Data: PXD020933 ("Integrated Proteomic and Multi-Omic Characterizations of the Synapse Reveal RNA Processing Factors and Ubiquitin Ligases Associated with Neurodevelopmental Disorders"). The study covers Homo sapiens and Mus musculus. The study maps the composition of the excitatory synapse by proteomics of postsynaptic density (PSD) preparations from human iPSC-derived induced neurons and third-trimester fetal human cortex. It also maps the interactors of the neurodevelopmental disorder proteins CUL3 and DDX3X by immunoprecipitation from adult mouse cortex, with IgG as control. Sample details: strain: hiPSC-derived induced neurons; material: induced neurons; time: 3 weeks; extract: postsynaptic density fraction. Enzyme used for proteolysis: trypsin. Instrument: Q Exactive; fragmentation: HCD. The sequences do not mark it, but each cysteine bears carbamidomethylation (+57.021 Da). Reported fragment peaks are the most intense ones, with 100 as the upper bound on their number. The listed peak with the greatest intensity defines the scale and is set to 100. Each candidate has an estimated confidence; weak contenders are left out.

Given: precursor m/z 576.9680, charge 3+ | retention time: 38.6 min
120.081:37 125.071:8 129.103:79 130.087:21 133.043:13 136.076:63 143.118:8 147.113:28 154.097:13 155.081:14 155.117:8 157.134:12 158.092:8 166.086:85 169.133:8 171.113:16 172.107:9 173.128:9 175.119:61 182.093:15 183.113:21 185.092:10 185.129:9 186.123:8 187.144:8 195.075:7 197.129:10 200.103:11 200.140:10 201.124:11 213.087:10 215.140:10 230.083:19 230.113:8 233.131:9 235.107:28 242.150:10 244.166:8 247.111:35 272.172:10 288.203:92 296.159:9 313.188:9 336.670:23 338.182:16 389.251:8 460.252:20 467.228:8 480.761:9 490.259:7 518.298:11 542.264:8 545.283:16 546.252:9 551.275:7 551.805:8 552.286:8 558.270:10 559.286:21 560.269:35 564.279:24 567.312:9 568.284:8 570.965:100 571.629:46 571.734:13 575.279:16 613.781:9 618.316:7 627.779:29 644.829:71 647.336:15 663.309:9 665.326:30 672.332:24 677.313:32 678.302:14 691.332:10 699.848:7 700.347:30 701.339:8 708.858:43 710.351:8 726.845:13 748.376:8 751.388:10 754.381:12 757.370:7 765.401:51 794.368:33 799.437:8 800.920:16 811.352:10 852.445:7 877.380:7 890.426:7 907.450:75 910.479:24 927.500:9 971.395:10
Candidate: QALQGEREGLEETLR, 99%
Modifications: none
Precursor mass error: +1.1 ppm
Intensity explained: 30%
Bonds covered: 9 of 14
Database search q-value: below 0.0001
Stretches of unproven order: G5-L10
Labelled peaks:
175.12	y1
288.20	y2
389.25	y3
518.30	y4
647.34	y5
644.83	y11^2+
708.86	y12^2+
765.40	y13^2+
800.92	y14^2+
200.10	b2
313.19	b3
158.09	y1-NH3
186.12	y3-H2O^2+
799.44	y7-H2O
699.85	y12-H2O^2+
700.35	y12-NH3^2+
182.09	b2-H2O
296.16	b3-NH3
172.11	a2
570.97	prec-H2O^3+